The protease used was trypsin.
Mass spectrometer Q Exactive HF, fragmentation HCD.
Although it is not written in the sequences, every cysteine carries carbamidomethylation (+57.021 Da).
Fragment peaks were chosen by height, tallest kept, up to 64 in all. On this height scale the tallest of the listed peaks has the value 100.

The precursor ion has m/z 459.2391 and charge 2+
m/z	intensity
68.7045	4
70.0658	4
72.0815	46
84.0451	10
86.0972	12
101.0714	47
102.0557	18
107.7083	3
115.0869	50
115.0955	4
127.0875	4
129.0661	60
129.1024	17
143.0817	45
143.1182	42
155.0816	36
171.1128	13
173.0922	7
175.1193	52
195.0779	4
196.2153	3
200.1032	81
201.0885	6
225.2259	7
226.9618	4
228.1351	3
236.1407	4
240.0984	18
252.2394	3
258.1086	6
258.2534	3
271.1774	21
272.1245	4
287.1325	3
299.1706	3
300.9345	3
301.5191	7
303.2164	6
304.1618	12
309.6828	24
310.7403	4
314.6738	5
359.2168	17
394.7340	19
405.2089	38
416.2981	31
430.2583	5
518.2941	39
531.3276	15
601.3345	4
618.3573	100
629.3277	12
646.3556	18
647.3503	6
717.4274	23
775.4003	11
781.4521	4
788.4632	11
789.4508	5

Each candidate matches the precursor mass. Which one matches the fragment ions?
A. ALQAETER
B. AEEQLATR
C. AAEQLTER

The answer is C. Matched b and y ions per candidate: 3 for A, 2 for B and 8 for C.

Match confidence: confident
Fragment annotation:
imm. E-H2O: 84.0451
imm. L/I: 86.0972
imm. Q: 101.0714
imm. E: 102.0557
a2: 115.0869
b2: 143.0817
y1: 175.1193
b3: 272.1245
y2-NH3: 287.1325
y2: 304.1618
y5-H2O++: 314.6738
y3: 405.2089
y4: 518.2941
y5-NH3: 629.3277
y5: 646.3556
y6: 775.4003
Likely also present: GAVADKLSR/2 at m/z 458.77, with b2 129.0661, b3 228.1351, b4 299.1706, y5 618.3573, y7 788.4632